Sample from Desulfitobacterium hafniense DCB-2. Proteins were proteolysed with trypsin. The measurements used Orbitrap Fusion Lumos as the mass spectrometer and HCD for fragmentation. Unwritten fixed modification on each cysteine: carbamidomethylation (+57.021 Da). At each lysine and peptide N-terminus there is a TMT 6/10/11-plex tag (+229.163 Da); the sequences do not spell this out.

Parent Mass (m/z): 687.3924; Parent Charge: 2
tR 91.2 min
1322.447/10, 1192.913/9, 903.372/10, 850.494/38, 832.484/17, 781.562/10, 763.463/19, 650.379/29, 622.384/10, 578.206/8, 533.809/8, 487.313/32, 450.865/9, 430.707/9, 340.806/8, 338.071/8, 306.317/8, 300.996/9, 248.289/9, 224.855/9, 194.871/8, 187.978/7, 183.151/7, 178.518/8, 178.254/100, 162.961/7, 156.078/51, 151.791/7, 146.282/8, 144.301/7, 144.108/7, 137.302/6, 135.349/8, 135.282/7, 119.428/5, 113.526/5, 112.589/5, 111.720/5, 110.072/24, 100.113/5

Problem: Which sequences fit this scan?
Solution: SGLYLSPLSAH, probability 99%

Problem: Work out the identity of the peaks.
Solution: 110.07 (H immonium), 156.08 (y1), 487.31 (b3), 622.38 (a4), 650.38 (b4), 763.46 (b5), 832.48 (b6-H2O), 850.49 (b6)

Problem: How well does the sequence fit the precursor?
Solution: By calculation the m/z is 687.3850, which means an error of +10.8 ppm.

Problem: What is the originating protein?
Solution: Uncharacterized protein (Dhaf_3373, B8G2P1), residues 27 to 37.

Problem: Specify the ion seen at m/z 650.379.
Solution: For m/z 650.379, the assignment is b4: the first 4 residues (SGLY), charge 1+.

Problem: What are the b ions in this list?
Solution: b3, b4, b5 and b6.